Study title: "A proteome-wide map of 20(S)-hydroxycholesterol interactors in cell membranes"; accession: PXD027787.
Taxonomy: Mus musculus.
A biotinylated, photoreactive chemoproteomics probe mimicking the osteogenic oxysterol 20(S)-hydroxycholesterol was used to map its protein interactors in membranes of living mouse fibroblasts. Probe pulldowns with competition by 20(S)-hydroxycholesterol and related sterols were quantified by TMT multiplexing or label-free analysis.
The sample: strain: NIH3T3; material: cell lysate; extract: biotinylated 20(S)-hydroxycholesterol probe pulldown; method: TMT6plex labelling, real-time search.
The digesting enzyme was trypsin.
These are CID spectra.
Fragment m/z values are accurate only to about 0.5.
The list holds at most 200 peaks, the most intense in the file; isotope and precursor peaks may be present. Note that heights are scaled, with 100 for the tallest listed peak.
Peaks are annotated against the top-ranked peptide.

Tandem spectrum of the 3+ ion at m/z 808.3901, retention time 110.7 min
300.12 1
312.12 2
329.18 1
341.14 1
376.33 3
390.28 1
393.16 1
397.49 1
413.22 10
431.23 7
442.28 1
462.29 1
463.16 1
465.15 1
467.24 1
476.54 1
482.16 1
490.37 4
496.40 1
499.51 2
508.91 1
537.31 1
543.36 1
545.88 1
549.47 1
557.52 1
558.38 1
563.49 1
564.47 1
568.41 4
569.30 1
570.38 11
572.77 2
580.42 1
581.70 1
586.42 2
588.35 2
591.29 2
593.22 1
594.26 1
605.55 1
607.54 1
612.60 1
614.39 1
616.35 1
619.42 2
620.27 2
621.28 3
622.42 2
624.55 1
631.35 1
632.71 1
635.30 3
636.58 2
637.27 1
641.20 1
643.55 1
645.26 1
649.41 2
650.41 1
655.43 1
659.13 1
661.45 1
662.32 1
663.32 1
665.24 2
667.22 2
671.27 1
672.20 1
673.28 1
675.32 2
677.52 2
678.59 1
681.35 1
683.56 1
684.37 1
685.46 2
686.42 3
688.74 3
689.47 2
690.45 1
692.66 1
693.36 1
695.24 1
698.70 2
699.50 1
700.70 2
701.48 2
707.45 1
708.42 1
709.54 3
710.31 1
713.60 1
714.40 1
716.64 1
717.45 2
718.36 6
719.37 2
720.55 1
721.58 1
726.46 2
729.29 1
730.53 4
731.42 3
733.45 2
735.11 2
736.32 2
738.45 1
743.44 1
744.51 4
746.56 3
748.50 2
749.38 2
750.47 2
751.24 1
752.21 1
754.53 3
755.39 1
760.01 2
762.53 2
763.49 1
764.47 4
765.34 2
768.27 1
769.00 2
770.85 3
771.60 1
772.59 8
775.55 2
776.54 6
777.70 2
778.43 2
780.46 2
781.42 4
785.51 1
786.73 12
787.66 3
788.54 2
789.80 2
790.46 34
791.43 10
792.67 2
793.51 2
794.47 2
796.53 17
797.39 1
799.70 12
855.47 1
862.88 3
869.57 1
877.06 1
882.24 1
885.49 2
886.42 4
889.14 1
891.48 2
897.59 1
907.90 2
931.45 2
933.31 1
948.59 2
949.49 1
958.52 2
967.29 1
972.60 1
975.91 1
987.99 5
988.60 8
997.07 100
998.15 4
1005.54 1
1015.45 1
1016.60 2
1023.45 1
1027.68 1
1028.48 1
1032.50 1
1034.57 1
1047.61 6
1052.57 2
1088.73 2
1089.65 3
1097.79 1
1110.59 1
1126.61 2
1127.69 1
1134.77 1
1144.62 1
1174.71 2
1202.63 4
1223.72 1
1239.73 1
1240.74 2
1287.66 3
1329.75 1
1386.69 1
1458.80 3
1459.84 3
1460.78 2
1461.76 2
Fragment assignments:
376.33  y1 +K(tmt)
490.37  y2 +N
686.42  y10 2+
750.47  y12 2+ +GA
891.48  y15 2+ +GPQ
948.59  y16 2+ +N
997.07  y17 2+ +P
1047.61  y18 2+ +T
431.23  b4
796.53  b8
1126.61  y7-H2O
312.12  b3-H2O
413.22  b4-H2O
797.39  b8 isotope
1127.69  y7-H2O isotope
Candidates, best first:
1. (ac)-ADTTPNGPQGAGAVQFM(ox)MTNK(tmt) (tentative)
2. (ac)-ADTTPNGPQGAGAVQFMM(ox)TNK(tmt) (tentative)
Protein: Transmembrane protein 33 (Tmem33, Q9CR67)
Location: 2-22
Measured neutral mass: 2422.148 Da